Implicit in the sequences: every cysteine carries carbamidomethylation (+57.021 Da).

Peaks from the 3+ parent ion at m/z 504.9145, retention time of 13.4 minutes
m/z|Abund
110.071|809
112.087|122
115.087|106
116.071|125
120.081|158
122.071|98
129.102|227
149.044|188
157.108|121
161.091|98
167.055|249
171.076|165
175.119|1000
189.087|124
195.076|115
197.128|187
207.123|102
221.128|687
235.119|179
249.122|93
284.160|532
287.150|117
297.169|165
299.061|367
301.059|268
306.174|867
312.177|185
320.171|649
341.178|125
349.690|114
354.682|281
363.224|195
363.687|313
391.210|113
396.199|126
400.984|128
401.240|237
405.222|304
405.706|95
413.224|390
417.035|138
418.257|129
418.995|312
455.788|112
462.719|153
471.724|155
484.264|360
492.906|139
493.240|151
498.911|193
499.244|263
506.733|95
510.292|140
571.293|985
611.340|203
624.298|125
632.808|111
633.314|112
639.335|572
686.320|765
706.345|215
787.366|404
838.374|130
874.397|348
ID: TFRPHSTDSATHR (near certain)
Chemical formula: C63H97N23O21
Precursor error: -0.8 ppm
Matched intensity: 65%
Bond coverage: 11 of 12
Taxon: Homo sapiens
Neutral mass: 1511.722 Da
Order taken from the database: P4-H5
Assigned peaks: 175.12 (y1+); 312.18 (y2+); 413.22 (y3+); 484.26 (y4+); 571.29 (y5+); 686.32 (y6+); 787.37 (y7+); 874.40 (y8+); 632.81 (y11++); 706.35 (y12++); 249.12 (b2+); 405.22 (b3+); 639.34 (b5+); 320.17 (b5++); 363.69 (b6++); 471.72 (b8++); 157.11 (y1-H2O+); 396.20 (y3-NH3+); 624.30 (y11-NH3++); 354.68 (b6-H2O++); 462.72 (b8-H2O++); 221.13 (a2+); 611.34 (a5+); 498.91 (precursor-H2O+++); 161.09 (ST-CO internal); 171.08 (ST-H2O internal); 189.09 (ST internal); 207.12 (PH-CO internal); 235.12 (PH internal); 110.07 (imm H); 112.09 (imm R-NH3); 120.08 (imm F); 499.24 (precursor-H2O+++ isotope); 633.31 (y11++ isotope)

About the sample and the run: Sample: Homo sapiens. The peptide ions were fragmented by HCD.